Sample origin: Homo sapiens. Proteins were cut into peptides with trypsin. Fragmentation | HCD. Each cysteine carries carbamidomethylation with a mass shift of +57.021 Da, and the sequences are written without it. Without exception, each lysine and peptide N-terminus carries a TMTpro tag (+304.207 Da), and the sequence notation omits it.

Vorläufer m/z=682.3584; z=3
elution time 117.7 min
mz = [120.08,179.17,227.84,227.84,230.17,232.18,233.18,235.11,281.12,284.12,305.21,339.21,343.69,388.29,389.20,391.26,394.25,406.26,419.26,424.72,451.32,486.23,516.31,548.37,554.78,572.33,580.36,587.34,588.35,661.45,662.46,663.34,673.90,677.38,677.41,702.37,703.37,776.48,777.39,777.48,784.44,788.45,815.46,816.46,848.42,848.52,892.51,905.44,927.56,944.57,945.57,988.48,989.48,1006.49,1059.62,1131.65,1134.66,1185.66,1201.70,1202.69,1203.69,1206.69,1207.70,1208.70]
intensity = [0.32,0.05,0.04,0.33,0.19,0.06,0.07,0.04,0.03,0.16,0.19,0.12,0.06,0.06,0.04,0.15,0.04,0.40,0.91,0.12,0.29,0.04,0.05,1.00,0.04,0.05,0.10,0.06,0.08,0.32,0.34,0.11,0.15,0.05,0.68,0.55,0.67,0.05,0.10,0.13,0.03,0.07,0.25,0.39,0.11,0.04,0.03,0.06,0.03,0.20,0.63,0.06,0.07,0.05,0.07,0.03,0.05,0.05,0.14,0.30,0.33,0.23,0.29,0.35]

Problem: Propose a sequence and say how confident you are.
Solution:
* TPCNAGTFSQPEK | 99%

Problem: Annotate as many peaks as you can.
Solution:
451.32	y1
580.36	y2
677.41	y3
339.21	y3++
892.51	y5
406.26	b1
663.34	b3
777.39	b4
848.42	b5
905.44	b6
1006.49	b7
988.48	b7-H2O
120.08	immonium F
305.21	tag ion
989.48	b7-H2O isotope
Likely co-fragmented peptide: NPADLPK (2+), giving b2 516.31, y2 548.37, b3 587.34, y3 661.45, b4 702.37, y4 776.48, b5 815.46, y6 944.57